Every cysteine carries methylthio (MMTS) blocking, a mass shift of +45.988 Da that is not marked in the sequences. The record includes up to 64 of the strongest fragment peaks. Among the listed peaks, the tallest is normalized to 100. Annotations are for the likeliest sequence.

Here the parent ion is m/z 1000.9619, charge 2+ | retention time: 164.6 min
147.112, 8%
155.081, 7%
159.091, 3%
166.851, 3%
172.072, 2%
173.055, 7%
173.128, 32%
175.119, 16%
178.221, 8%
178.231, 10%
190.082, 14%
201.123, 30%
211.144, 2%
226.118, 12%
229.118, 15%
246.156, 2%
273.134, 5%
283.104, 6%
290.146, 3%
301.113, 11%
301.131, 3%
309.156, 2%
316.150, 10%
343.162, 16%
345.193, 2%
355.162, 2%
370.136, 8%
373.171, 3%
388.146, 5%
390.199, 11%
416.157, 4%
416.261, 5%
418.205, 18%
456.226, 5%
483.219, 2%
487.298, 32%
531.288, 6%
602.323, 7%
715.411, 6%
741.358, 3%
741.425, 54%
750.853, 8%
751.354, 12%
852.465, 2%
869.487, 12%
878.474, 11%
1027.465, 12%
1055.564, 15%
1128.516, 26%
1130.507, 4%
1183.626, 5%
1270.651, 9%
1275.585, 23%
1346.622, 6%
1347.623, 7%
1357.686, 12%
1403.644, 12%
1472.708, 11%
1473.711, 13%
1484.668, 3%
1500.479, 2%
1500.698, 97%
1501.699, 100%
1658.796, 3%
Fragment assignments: 175.119 is y1 +R, 246.156 is y2 +A, 416.261 is y4 +GL, 487.298 is y5 +A, 602.323 is y6 +D, 715.411 is y7 +L, 878.474 is y8 +Y, 1027.465 is y9 +C, 1128.516 is y10 +T, 1275.585 is y11 +F, 1346.622 is y12 +A, 1403.644 is y13 +G, 1500.698 is y14 +P, 750.853 is y14(2+), 201.123 is b2 +SI, 316.150 is b3 +D, 373.171 is b4 +G, 355.162 is b4-H2O, 483.219 is b5-H2O, 173.128 is a2, 155.081 is int PG, 173.055 is int DG, 226.118 is int QP, 229.118 is int ID, 301.113 is int DGQ, 751.354 is y14(2+) 13C, 1347.623 is y12 13C, 1501.699 is y14 13C
Leading candidate: SIDGQPGAFTCYLDAGLAR
Match confidence: 99%
PTMs: only the fixed ones; Formula: C86H133N23O28S2; Monoisotopic mass: 1999.9132 Da; Precursor error: -2.0 ppm; Intensity explained: 63%; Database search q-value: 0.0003; Protein's organism: Mus musculus; Measured neutral mass: 1999.909 Da

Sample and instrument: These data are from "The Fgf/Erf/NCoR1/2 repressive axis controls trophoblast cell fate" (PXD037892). The biological source of the sample is Mus musculus. Experimental condition: strain: TSGFP trophoblast stem cell line; material: trophoblast stem cells; genotype: Tbl1x-3xFlag overexpression; treatment: PD0325901; dose: 3 µM; extract: anti-FLAG co-immunoprecipitation of nuclear extract, on-bead digest; method: Orbitrap Fusion Lumos. Digestion enzyme: trypsin. The spectra were recorded with HCD fragmentation.